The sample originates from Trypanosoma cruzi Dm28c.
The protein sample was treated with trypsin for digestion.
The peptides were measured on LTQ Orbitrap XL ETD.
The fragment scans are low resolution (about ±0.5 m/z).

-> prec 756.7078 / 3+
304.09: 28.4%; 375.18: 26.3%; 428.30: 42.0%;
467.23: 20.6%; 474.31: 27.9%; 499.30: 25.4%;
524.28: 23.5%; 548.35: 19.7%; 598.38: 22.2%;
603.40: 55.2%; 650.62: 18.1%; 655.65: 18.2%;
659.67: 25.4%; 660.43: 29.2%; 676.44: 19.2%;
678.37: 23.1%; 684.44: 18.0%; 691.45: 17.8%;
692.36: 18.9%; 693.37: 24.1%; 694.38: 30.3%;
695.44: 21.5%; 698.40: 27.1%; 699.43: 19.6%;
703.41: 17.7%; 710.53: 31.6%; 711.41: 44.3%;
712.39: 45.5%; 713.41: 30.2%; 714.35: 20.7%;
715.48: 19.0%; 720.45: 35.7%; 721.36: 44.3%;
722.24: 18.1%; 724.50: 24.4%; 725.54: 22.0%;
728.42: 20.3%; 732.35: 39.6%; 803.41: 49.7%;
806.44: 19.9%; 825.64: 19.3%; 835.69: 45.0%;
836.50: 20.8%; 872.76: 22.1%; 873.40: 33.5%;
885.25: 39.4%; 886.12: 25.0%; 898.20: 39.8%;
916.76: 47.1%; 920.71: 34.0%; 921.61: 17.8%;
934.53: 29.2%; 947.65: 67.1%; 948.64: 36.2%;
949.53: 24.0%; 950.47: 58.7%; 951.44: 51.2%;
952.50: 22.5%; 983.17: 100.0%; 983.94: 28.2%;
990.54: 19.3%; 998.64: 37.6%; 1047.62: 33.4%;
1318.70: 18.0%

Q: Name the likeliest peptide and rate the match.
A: AAFFSPQAWQALFAEEVAER - very high

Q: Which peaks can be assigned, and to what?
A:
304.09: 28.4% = y2; 375.18: 26.3% = y3; 428.30: 42.0% = unassigned;
467.23: 20.6% = unassigned; 474.31: 27.9% = y4; 499.30: 25.4% = unassigned;
524.28: 23.5% = b5; 548.35: 19.7% = unassigned; 598.38: 22.2% = unassigned;
603.40: 55.2% = y5 or b11++; 650.62: 18.1% = unassigned; 655.65: 18.2% = unassigned;
659.67: 25.4% = unassigned; 660.43: 29.2% = unassigned; 676.44: 19.2% = unassigned;
678.37: 23.1% = unassigned; 684.44: 18.0% = unassigned; 691.45: 17.8% = unassigned;
692.36: 18.9% = unassigned; 693.37: 24.1% = unassigned; 694.38: 30.3% = unassigned;
695.44: 21.5% = unassigned; 698.40: 27.1% = unassigned; 699.43: 19.6% = unassigned;
703.41: 17.7% = unassigned; 710.53: 31.6% = unassigned; 711.41: 44.3% = unassigned;
712.39: 45.5% = unassigned; 713.41: 30.2% = unassigned; 714.35: 20.7% = unassigned;
715.48: 19.0% = unassigned; 720.45: 35.7% = unassigned; 721.36: 44.3% = unassigned;
722.24: 18.1% = unassigned; 724.50: 24.4% = unassigned; 725.54: 22.0% = unassigned;
728.42: 20.3% = unassigned; 732.35: 39.6% = y6; 803.41: 49.7% = y7;
806.44: 19.9% = unassigned; 825.64: 19.3% = unassigned; 835.69: 45.0% = unassigned;
836.50: 20.8% = unassigned; 872.76: 22.1% = unassigned; 873.40: 33.5% = y15++;
885.25: 39.4% = unassigned; 886.12: 25.0% = unassigned; 898.20: 39.8% = b16++;
916.76: 47.1% = y16++; 920.71: 34.0% = unassigned; 921.61: 17.8% = unassigned;
934.53: 29.2% = unassigned; 947.65: 67.1% = b17++; 948.64: 36.2% = unassigned;
949.53: 24.0% = unassigned; 950.47: 58.7% = y8; 951.44: 51.2% = unassigned;
952.50: 22.5% = unassigned; 983.17: 100.0% = b18++; 983.94: 28.2% = unassigned;
990.54: 19.3% = unassigned; 998.64: 37.6% = unassigned; 1047.62: 33.4% = b19++;
1318.70: 18.0% = b12

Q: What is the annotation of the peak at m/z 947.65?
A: The ion b17++ accounts for m/z 947.65: the first 17 residues (AAFFSPQAWQALFAEEV), charge 2+.

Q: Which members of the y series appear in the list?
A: y2, y3, y4, y6, y7, y8, y15 and y16.

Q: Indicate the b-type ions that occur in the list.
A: b5, b12, b16, b17, b18 and b19.